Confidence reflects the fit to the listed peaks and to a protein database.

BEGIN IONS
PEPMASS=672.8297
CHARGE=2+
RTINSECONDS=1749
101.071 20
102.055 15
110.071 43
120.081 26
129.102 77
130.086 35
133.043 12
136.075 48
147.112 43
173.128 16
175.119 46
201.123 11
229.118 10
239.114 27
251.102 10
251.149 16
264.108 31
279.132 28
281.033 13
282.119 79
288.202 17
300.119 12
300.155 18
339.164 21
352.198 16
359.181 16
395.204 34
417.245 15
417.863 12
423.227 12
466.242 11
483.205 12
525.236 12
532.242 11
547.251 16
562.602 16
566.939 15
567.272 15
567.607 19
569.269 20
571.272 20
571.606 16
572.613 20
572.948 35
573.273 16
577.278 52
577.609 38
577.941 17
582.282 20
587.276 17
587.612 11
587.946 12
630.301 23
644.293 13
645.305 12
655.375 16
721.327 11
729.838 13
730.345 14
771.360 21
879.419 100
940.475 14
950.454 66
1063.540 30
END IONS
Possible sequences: {"(+43.01)-THLAPYSDELR": "85%"}
Modified residues: carbamylation on the N-terminus; Chemical formula: C58H89N17O20; Monoisotopic mass: 1343.6470 Da; Bonds covered: 6 of 10; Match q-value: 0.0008; Measured neutral mass: 1343.645 Da; Residues the ladder does not order: T1-H2, P5-D8
Assigned peaks: 879.42 [y7+], 282.12 [b2+], 950.45 [y8+], 136.08 [immonium Y], 175.12 [y1+], 110.07 [immonium H], 395.20 [b3+], 264.11 [b2-H2O+], 1063.54 [y9+], 288.20 [y2+], 102.06 [immonium E], 417.25 [y3+], 466.24 [b4+]

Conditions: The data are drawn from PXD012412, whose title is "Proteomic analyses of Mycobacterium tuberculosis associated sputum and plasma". Species in the dataset: Mycobacterium tuberculosis and Homo sapiens. Proteomic survey of sputum and blood plasma from people with active tuberculosis, latent tuberculosis and healthy individuals, aiming to find biomarkers that distinguish infection outcomes. Conditions of this sample: material: blood plasma; extract: FASP tryptic digest. The digestion used trypsin. Which instrument and fragmentation? Q Exactive and HCD.